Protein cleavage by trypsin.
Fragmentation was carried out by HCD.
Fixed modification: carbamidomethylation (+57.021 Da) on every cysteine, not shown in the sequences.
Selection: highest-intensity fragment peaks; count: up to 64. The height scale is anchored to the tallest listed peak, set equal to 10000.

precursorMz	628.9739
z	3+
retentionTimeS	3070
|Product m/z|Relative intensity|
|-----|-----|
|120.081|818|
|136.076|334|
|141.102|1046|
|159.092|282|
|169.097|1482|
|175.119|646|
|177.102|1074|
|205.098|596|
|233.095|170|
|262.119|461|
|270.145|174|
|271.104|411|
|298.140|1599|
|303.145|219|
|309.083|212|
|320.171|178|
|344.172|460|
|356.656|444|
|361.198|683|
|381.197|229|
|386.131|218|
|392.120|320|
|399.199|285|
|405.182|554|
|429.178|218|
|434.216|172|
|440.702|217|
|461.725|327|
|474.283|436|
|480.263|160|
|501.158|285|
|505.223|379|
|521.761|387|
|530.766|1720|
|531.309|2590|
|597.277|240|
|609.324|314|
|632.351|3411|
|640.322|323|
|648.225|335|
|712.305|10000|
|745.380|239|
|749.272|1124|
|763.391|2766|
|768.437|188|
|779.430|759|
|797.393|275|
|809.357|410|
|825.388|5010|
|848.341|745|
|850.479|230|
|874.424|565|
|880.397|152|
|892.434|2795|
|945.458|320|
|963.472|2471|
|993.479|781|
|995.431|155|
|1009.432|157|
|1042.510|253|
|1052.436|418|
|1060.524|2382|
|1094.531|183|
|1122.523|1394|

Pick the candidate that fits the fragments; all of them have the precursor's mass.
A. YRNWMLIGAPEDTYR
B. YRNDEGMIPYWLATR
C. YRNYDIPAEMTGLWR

It's C: YRNYDIPAEMTGLWR.

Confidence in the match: 0.99
Fragment assignments: 175.119 [y_1], 361.198 [y_2], 474.283 [y_3], 531.309 [y_4], 632.351 [y_5], 763.391 [y_6], 892.434 [y_7], 963.472 [y_8], 1060.524 [y_9], 530.766 [y_9^2], 320.171 [b_2], 434.216 [b_3], 597.277 [b_4], 712.305 [b_5], 356.656 [b_5^2], 825.388 [b_6], 461.725 [b_7^2], 993.479 [b_8], 1122.523 [b_9], 344.172 [y_2-17], 745.380 [y_6-18], 874.424 [y_7-18], 945.458 [y_8-18], 1042.510 [y_9-18], 521.761 [y_9-18^2], 303.145 [b_2-17], 797.393 [a_6], 1094.531 [a_9], 141.102 [int. PA-28], 169.097 [int. PA], 233.095 [int. MT], 298.140 [int. PAE], 429.178 [int. PAEM], 136.076 [imm(Y)], 159.092 [imm(W)]